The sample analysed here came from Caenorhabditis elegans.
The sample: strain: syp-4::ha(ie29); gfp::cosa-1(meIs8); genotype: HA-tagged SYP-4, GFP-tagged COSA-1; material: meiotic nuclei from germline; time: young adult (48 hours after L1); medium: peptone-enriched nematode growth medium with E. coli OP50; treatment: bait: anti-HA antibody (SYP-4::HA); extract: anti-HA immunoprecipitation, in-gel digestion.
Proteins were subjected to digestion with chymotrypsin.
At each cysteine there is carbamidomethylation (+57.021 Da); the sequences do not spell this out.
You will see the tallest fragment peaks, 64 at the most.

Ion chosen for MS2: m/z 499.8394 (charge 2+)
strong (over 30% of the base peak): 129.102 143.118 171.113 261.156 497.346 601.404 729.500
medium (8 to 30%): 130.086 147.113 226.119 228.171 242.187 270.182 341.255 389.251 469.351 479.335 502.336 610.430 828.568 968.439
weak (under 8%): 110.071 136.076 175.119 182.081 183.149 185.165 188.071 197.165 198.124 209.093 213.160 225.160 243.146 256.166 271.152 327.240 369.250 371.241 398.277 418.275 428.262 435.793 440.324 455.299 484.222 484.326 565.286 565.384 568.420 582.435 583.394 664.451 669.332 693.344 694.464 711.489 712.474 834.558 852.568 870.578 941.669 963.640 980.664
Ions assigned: 129.102: y1-H2O; 130.086: y1-NH3; 143.118: a2; 147.113: y1; 171.113: b2; 185.165: internal-LV-CO; 213.160: internal-LV; 228.171: internal-VK; 242.187: a3; 243.146: y2-H2O; 261.156: y2; 270.182: b3; 327.240: internal-VKV; 341.255: internal-LVK; 371.241: y3-H2O; 389.251: y3; 398.277: b4; 418.275: b8-NH3++; 440.324: internal-LVKV; 455.299: internal-VIKN; 469.351: a5; 479.335: b5-H2O; 484.326: y4-H2O; 497.346: b5; 502.336: y4; 582.435: a6; 601.404: y5; 610.430: b6; 712.474: y6-NH3; 729.500: y6; 828.568: y7; 834.558: b8-H2O; 852.568: b8
Best match: GLVKVIKNK
Chance of being right: 0.99
Modifications: none; Theoretical neutral mass: 997.6648 Da; Precursor error: -0.6 ppm; Protein match: Large ribosomal subunit protein uL18 (rpl-5, P49405); Protein positions: 2-10